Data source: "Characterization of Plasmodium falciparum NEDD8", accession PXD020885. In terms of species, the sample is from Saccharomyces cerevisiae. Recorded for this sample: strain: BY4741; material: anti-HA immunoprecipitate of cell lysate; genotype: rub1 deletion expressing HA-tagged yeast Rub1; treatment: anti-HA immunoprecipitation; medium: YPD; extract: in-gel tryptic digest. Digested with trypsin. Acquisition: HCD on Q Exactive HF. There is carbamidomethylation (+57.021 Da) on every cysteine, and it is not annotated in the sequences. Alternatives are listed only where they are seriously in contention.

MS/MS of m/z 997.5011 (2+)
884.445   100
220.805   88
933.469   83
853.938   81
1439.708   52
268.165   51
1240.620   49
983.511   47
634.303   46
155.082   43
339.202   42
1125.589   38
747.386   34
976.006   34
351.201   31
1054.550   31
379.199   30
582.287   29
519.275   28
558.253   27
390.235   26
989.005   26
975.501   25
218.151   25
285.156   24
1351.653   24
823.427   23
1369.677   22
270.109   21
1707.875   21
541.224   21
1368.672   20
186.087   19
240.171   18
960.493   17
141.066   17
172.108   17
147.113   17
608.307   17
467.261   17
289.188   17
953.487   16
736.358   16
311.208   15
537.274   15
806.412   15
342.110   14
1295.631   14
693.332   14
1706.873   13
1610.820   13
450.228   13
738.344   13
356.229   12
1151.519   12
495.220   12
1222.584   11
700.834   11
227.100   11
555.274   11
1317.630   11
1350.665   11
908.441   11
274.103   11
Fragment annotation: 147.113 [y1 +K] | 218.151 [y2 +A] | 289.188 [y3 +A] | 390.235 [y4 +T] | 519.275 [y5 +E] | 634.303 [y6 +D] | 747.386 [y7 +I] | 884.445 [y8 +H] | 983.511 [y9 +V] | 1054.550 [y10 +A] | 1125.589 [y11 +A] | 1240.620 [y12 +D] | 1368.672 [y13 +Q] | 1439.708 [y14 +A] | 1706.873 [y17 +PGL] | 853.938 [y17++] | 555.274 [b6] | 1350.665 [y13-H2O] | 1351.653 [y13-NH3] | 141.066 [b2-H2O] | 270.109 [b3-H2O] | 537.274 [b6-H2O] | 608.307 [b7-H2O] | 736.358 [b8-H2O] | 155.082 [internal-PG] | 227.100 [internal-EP] | 268.165 [internal-PGL] | 339.202 [internal-PGLA] | 467.261 [internal-PGLAQ] | 495.220 [internal-HIDE] | 582.287 [internal-PGLAQD] | 1369.677 [y13 isotope] | 1707.875 [y17 isotope]
Peptide matches:
- GTEPGLAQDAAVHIDETAAK - 0.90
Mass error: +6.2 ppm
Share of listed intensity explained: 59%
Cleavages seen: 15 of 19
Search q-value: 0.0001
Protein: Serine/arginine (SR)-type shuttling mRNA binding protein GBP2 (GBP2, P25555)
Stretches of unproven order: G1-E3, P4-L6